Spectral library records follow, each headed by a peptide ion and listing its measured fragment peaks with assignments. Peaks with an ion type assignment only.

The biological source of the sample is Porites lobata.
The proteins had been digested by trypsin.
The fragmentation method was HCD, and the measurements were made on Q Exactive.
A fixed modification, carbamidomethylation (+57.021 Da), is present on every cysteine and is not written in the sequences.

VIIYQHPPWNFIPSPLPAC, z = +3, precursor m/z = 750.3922
157.097 4 internal PS-CO
159.092 3 W immonium
167.082 11 internal PS-H2O
169.097 19 internal PA
179.048 54 y1
183.149 16 internal IP-CO
185.092 10 internal PS
185.165 23 a2
211.144 10 internal IP
213.160 21 b2
227.175 2 internal II
233.164 1 internal FI-CO
235.119 3 internal HP
250.085 27 y2
261.159 2 internal FI
264.134 16 internal YQ-CO
280.165 4 internal IPS-H2O
282.145 7 internal PSP
292.127 2 internal YQ
298.176 3 internal IPS
308.196 2 internal PLP
326.244 4 b3
329.128 2 y3-H2O
347.138 100 y3
379.234 3 internal PLPA
395.229 19 internal IPSP
495.235 3 internal PPWN
557.275 7 y5
563.319 3 internal PSPLPA
624.830 7 b10 2+
642.304 6 internal PPWNF
698.364 11 b11 2+
726.428 2 a6
741.360 10 y7
754.424 5 b6
754.905 1 b12 2+
851.480 1 b7
854.443 2 y8
1395.721 14 b11
1480.813 4 a12
1508.804 20 b12
Confidence: 99%